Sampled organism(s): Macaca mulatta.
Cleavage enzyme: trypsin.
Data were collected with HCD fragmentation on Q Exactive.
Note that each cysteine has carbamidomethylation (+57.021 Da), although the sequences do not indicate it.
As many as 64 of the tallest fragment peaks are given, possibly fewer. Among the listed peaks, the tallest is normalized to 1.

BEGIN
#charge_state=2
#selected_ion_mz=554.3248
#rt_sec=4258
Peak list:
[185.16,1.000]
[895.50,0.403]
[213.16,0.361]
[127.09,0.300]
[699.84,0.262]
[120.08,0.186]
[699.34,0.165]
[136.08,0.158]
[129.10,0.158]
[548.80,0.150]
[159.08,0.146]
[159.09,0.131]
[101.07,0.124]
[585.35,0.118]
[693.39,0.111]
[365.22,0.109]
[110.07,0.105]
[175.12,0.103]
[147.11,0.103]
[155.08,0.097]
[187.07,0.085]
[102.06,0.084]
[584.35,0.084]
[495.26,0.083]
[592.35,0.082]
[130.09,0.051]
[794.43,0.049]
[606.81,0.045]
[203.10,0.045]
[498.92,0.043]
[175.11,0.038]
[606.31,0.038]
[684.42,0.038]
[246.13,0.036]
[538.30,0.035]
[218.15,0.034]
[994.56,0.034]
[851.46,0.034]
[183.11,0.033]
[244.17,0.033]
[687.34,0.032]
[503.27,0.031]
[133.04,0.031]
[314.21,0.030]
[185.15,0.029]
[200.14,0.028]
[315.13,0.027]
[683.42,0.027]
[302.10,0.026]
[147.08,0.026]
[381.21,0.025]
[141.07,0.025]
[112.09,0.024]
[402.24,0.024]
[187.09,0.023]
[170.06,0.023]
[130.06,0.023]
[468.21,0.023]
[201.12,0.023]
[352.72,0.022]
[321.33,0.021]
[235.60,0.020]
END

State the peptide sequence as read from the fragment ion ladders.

A neutral mass of 1106.635 Da follows from the precursor at m/z 554.3248 with charge 2+.

With water plus a proton (19.018) as the starting point, the y ladder from the C-terminus reads:
y1 147.11: +128.09 = K
y2 218.15: +71.04 = A
y3 365.22: +147.07 = F
y 592.35: +227.13 = a gap, perhaps A + R, or L/I + N, or Q + V
y 693.39: +101.04 = T
y 794.43: +101.04 = T
y 895.50: +101.07 = T
y 994.56: +99.06 = V
Beyond the last y ion, up to the whole peptide (MH+): 113.08 = L/I

b series from the N-terminal end, starting value H+ (1.007):
b2 213.16: +212.15 = a gap, perhaps L/I + V
b3 314.21: +101.05 = T

Reading, N- to C-terminus: LVTTT(227.13 Da)FAK (unresolved stretches are given as masses). I and L are not distinguished.

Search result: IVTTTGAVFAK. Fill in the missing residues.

- GAV: calculated 227.127, observed 227.13
Calculated mass 1106.634 Da; observed 1106.635 Da.

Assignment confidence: 99%
Peaks accounted for: 147.11: y1, 218.15: y2, 365.22: y3, 592.35: y6, 693.39: y7, 794.43: y8, 895.50: y9, 994.56: y10, 213.16: b2, 314.21: b3, 129.10: y1-H2O, 130.09: y1-NH3, 200.14: y2-H2O, 201.12: y2-NH3, 185.16: a2, 141.07: internal TG-H2O, 159.08: internal TG, 175.11: internal TT-CO, 203.10: internal TT, 120.08: immonium F